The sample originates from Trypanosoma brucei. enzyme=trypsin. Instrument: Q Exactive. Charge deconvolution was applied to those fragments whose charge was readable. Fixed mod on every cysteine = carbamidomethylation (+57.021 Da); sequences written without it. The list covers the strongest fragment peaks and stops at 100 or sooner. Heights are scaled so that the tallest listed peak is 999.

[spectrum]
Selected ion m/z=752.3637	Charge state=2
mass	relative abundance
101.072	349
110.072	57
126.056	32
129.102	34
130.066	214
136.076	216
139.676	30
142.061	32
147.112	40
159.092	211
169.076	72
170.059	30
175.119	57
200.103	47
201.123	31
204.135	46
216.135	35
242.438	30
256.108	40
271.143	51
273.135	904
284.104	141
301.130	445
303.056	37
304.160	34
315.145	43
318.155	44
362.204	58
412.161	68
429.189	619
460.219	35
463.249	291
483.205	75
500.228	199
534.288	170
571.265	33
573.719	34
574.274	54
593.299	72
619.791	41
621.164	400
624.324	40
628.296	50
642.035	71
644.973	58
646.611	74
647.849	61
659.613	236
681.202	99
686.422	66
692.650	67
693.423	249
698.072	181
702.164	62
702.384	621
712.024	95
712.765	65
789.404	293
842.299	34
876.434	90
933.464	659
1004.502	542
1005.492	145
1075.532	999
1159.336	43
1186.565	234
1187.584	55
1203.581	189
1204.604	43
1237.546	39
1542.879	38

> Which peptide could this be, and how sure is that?
- NWQAAGSSPAATQSK [very high]

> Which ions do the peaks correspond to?
1075.532 -> y12, 273.135 -> a2, 933.464 -> y10, 702.384 -> y7, 429.189 -> b3, 1004.502 -> y11, 301.130 -> b2, 101.072 -> imm. Q, 789.404 -> y8, 463.249 -> y4, 1186.565 -> y13-NH3, 159.092 -> imm. W, 500.228 -> b4, 1203.581 -> y13, 534.288 -> y5, 284.104 -> b2-NH3, 876.434 -> y9, 483.205 -> b4-NH3, 593.299 -> y13-H2O²⁺, 412.161 -> b3-NH3, 362.204 -> y3, 628.296 -> b6, 200.103 -> int QA, 315.145 -> int WQ, 147.112 -> y1, 216.135 -> y2-H2O, 129.102 -> y1-H2O, 571.265 -> b5

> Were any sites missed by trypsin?
Missed cleavages: none.

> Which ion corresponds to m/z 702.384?
At m/z 702.384 the ion is y7, which denotes the last 7 residues (PAATQSK), charge 1+.

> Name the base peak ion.
The signal at m/z 1075.532 is annotated y12: the last 12 residues (AAGSSPAATQSK), charge 1+.

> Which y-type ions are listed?
y1, y3, y4, y5, y7, y8, y9, y10, y11, y12 and y13.